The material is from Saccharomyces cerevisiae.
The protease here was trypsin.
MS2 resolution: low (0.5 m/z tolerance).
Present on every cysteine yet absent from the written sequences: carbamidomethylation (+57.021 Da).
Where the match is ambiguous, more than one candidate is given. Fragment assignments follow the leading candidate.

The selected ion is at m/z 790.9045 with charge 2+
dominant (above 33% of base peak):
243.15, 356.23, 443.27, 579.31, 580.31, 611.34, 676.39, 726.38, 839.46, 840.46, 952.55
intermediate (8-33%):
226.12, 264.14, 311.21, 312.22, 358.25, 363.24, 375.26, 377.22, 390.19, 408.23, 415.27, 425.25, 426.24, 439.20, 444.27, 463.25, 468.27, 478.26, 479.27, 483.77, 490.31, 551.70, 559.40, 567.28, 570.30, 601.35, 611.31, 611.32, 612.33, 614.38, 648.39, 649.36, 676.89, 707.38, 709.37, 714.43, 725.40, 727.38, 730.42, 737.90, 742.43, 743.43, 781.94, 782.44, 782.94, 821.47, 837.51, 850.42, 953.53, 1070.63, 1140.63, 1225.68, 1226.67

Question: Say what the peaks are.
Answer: y3 (377.22), y4 (478.26), y5 (579.31), y6 (726.38), y7 (839.46), y8 (952.55), y10 (1225.68), b2 (243.15), b3 (356.23), b4 (443.27), b6 (742.43), y6-NH3 (709.37), y7-H2O (821.47), b2-NH3 (226.12), b4-H2O (425.25), b4-NH3 (426.24), b5-H2O (611.34), b6-NH3 (725.40), b7-H2O (837.51), a4 (415.27), a5 (601.35), a6 (714.43), parent-H2O 2+ (781.94), b4 isotope (444.27), y4 isotope (479.27), y5 isotope (580.31), y6 isotope (727.38), y8 isotope (953.53)

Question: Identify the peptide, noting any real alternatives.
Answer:
1) NQISWLLFTTDSR	0.99

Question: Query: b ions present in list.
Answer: b2, b3, b4 and b6.